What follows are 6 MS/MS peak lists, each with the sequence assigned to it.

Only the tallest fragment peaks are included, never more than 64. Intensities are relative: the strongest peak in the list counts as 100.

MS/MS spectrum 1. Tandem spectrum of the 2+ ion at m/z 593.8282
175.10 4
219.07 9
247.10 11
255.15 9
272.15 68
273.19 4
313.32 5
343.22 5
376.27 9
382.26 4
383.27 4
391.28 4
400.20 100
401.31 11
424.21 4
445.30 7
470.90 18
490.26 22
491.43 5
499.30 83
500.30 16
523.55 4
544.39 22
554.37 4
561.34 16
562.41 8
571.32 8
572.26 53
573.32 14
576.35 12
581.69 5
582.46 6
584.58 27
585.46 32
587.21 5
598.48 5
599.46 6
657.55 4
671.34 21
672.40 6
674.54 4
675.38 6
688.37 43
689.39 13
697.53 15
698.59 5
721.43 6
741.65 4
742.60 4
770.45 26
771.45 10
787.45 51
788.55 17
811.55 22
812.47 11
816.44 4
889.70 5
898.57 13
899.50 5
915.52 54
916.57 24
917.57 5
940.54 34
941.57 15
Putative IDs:
  VFENVVVQPR (very high, 99%)
Bonds covered: 9 of 9
Fragment ions:
y3 400.20
y4 499.30
y2 272.15
b8 915.52
b5-17 572.26
b7 787.45
b6 688.37
y8 940.54
b7-17 770.45
b8 iso1 916.57
y7 811.55
y9^2 544.39
b4 490.26
b6-17 671.34
y8^2 470.90
b7 iso1 788.55
y4 iso1 500.30
a5 561.34
y8 iso1 941.57
y6 697.53
b5-17 iso1 573.32
b8-17 898.57
b6 iso1 689.39
b2 247.10
y7 iso1 812.47
y3 iso1 401.31
b7-17 iso1 771.45
a2 219.07
y2-17 255.15
b3 376.27
b5-18 571.32
b6-17 iso1 672.40
y5 598.48
b8-17 iso1 899.50
y6 iso1 698.59
b4 iso1 491.43
y1 175.10
y3-18 382.26

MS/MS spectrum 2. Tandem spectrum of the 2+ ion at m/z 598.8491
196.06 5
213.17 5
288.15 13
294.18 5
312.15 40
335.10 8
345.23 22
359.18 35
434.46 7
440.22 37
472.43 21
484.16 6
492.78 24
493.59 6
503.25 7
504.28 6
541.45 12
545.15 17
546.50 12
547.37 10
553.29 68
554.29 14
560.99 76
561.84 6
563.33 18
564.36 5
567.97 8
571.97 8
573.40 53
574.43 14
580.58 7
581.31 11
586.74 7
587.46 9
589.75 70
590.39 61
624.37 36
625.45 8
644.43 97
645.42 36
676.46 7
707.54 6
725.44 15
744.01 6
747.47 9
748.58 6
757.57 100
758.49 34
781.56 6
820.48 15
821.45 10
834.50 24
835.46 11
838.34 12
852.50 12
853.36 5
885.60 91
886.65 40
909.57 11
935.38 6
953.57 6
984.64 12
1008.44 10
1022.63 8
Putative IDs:
  DPVQLATIAIR (very high, 99%)
Bonds covered: 10 of 10
Fragment ions:
y7 757.57
y6 644.43
y8 885.60
precursor-18^2 589.75
b5 553.29
y5 573.40
b3 312.15
y8 iso1 886.65
b4 440.22
b6 624.37
y6 iso1 645.42
y3 359.18
y7 iso1 758.49
y9^2 492.78
y4 472.43
b8-18 820.48
b7 725.44
b5 iso1 554.29
y5 iso1 574.43
y2 288.15
y10^2 541.45
y9 984.64
b9 909.57
b6 iso1 625.45
b10 1022.63
b7-18 707.54
b2 213.17
b2-17 196.06
b3-18 294.18

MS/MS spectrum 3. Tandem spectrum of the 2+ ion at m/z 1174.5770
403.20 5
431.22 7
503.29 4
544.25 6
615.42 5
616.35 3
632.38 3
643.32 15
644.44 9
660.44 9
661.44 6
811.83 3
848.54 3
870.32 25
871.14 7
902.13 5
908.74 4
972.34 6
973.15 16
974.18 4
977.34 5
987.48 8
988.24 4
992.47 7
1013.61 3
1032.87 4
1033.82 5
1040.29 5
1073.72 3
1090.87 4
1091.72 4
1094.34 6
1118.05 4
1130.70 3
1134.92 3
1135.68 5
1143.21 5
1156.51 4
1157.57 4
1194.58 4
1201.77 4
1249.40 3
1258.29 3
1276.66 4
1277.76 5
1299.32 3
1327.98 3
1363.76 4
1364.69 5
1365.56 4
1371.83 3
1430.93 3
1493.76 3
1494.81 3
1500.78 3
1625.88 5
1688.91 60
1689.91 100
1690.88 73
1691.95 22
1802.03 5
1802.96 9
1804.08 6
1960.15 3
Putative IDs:
  VGNYLIPVESGEIEGAETVM[+15.9949]PK (high, 90%)
Bonds covered: 6 of 21
Fragment ions:
y16 1688.91
b6-17 643.32
b6 660.44
y17 1802.03
y9 977.34
y12 1276.66
y13 1363.76
y11-18 1201.77
y10-17 1073.72
y8 848.54
b13 1371.83
a6 632.38
b14 1500.78

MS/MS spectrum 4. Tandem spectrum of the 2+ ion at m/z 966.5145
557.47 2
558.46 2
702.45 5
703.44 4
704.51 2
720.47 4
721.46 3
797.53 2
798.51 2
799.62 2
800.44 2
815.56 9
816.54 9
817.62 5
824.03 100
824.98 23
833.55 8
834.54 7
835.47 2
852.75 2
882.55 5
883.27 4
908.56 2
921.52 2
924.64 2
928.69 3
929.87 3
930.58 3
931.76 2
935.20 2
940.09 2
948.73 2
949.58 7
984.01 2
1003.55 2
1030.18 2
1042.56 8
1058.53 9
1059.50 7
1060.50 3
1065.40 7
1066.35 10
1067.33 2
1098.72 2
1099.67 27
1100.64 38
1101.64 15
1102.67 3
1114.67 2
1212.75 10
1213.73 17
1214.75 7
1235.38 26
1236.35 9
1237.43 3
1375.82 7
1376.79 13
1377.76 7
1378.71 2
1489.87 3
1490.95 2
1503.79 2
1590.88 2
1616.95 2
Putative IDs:
  TQLTLYLPDDDVGAILGK (high, 90%)
Bonds covered: 5 of 17
Fragment ions:
y11 1099.67
y12 1212.75
b7-18 815.56
b7 833.55
y13 1375.82
b6-18 702.45
b6 720.47
b8 930.58
b8 iso1 931.76
y6 558.46

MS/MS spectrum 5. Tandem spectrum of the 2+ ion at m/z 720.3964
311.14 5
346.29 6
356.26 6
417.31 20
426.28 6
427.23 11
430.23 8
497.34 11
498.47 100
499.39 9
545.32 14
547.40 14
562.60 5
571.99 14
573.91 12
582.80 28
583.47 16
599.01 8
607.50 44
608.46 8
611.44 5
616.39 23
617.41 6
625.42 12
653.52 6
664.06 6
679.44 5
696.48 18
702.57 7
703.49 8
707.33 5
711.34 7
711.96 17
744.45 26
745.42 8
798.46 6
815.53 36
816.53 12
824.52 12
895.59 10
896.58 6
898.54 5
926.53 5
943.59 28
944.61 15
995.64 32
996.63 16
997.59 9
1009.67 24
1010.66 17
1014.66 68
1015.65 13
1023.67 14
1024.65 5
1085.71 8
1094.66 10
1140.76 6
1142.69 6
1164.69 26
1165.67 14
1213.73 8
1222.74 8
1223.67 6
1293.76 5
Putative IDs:
  ILAQAQAQAQAQAK (very high, 99%)
Bonds covered: 13 of 13
Fragment ions:
y10 1014.66
y12^2 or b6-18 607.50
y8 815.53
a10 995.64
y9 943.59
y7 744.45
y6 616.39
y4 417.31
b7 696.48
y9 iso1 944.61
y5 545.32
b10 1023.67
y11^2 571.99
y10 iso1 1015.65
b8 824.52
y8 iso1 816.53
b6 625.42
b5 497.34
b9 895.59
b11 1094.66
y12 1213.73
b12 1222.74
y7 iso1 745.42
y11 1142.69
y3 346.29
y13^2 664.06
y6 iso1 617.41
b4 426.28
b12 iso1 1223.67
b9 iso1 896.58
y8-17 798.46
b13 1293.76
y9-17 926.53
b7-17 679.44
b10 iso1 1024.65

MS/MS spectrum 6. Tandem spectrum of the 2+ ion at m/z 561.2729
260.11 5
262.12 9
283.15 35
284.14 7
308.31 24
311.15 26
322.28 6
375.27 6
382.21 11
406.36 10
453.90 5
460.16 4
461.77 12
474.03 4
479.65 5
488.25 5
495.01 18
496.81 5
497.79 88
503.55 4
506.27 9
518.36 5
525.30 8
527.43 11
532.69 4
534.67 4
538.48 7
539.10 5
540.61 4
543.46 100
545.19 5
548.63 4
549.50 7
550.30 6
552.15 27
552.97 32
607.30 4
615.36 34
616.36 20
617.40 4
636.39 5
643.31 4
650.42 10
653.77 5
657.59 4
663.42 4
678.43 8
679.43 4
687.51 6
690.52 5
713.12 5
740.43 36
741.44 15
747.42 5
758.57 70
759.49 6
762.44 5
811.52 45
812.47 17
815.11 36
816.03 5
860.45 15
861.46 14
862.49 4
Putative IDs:
  YFAPHMLKD (very high, 99%)
Bonds covered: 7 of 8
Fragment ions:
y7 811.52
y6 740.43
a2 283.15
precursor-18^2 552.15
b2 311.15
b5 616.36
b8^2 495.01
y7 iso1 812.47
y6 iso1 741.44
b7 860.45
b3 382.21
y7^2 406.36
y4 506.27
y2 262.12
y3 375.27
b6 747.42
y4-18 488.25
y5 643.31
b5 iso1 617.40

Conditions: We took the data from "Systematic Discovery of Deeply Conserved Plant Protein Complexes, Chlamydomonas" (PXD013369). Taxonomy: Chlamydomonas reinhardtii. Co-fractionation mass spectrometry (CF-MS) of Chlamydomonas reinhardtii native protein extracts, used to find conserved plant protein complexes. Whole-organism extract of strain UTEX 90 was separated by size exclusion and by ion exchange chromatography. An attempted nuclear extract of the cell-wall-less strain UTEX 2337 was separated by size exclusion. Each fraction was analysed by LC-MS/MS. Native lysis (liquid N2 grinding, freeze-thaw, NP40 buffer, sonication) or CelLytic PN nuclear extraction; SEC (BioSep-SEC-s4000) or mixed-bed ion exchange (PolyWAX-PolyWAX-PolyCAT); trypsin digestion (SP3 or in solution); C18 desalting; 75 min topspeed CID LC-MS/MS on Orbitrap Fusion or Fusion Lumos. Experimental condition: run type: fraction series; strain: UTEX 2337 (cell wall-less); material: whole cells; extract: nuclear extract (CelLytic PN kit); method: size exclusion fractionation (BioSep-SEC-s4000), Orbitrap Fusion; fraction: 34. Enzyme: trypsin. Fragment masses are of low resolution, good to about 0.5 m/z.